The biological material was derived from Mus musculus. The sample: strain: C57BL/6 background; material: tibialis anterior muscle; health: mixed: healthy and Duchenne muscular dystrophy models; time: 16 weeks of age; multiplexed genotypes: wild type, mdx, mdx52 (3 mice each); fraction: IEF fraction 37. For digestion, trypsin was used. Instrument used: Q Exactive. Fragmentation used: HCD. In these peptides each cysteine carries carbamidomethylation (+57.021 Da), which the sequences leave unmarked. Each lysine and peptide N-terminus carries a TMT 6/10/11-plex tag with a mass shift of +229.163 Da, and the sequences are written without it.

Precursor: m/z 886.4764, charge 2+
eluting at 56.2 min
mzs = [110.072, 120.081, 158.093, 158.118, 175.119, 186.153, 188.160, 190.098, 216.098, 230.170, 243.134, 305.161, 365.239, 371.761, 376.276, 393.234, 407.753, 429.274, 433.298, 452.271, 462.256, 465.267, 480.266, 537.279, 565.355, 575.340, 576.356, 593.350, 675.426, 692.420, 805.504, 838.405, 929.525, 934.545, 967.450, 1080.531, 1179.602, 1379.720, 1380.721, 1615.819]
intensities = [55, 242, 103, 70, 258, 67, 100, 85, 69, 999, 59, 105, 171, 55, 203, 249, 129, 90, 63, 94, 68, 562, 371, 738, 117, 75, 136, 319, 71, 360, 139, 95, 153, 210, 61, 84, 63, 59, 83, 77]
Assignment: YSLVLEVSDSGAFR (0.99)
Formula: C77[13C]4H127N18[15N]O25
Monoisotopic mass: 1770.9355 Da
Precursor error: +1.5 ppm
Share of listed intensity explained: 73%
Bonds covered: 9 of 13
Protein: Adipocyte plasma membrane-associated protein (Apmap, Q9D7N9)
Residues: 360-373
Species: Mus musculus
Neutral mass: 1770.938 Da
Order taken from the database: V7-D9, S10-G11, A12-F13
Peak labels:
  175.119 y1
  537.279 y5
  838.405 y8
  967.450 y9
  1080.531 y10
  1179.602 y11
  393.234 b1
  480.266 b2
  593.350 b3
  692.420 b4
  805.504 b5
  934.545 b6
  1379.720 b11
  158.093 y1-NH3
  305.161 y2-NH3
  462.256 b2-H2O
  575.340 b3-H2O
  365.239 a1
  452.271 a2
  565.355 a3
  216.098 SGA internal
  243.134 LE internal
  120.081 immonium F
  230.170 whole tag
  1380.721 b11 isotope